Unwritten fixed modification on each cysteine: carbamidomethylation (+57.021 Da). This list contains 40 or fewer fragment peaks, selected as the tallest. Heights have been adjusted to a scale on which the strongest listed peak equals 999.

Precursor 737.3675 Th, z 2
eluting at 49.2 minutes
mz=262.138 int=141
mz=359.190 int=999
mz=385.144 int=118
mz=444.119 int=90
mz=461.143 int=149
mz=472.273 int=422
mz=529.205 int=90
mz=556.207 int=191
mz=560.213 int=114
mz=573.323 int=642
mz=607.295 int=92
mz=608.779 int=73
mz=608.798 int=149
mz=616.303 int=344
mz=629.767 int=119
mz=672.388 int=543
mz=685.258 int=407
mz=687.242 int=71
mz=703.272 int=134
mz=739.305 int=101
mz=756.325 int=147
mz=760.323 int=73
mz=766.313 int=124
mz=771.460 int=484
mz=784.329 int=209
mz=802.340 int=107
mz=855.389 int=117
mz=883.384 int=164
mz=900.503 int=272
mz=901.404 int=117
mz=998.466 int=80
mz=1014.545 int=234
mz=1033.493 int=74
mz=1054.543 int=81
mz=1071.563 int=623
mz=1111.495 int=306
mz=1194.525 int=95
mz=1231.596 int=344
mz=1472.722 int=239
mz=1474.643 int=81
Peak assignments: 359.190 [y3], 573.323 [y5], 1071.563 [y10], 672.388 [y6], 771.460 [y7], 472.273 [y4], 685.258 [b6-18], 616.303 [y11^2], 1231.596 [y11], 900.503 [y8], 1014.545 [y9], 784.329 [b7-18], 883.384 [b8-18], 461.143 [int CGNE], 262.138 [y2], 703.272 [b6], 901.404 [b8], 802.340 [b7], 607.295 [y11-18^2], 1054.543 [y10-17]
Proposed sequence: ELCGNEVVTLPDK (confidence 99%)
Modified residues: only the fixed ones; Calculated mass: 1472.7181 Da; Matched intensity: 73%; Bonds covered: 10 of 12; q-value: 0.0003; Residues the ladder does not order: E1-L2, D12-K13

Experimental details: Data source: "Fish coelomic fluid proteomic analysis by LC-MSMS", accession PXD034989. Digestion protease: trypsin. Spectra from timsTOF Pro.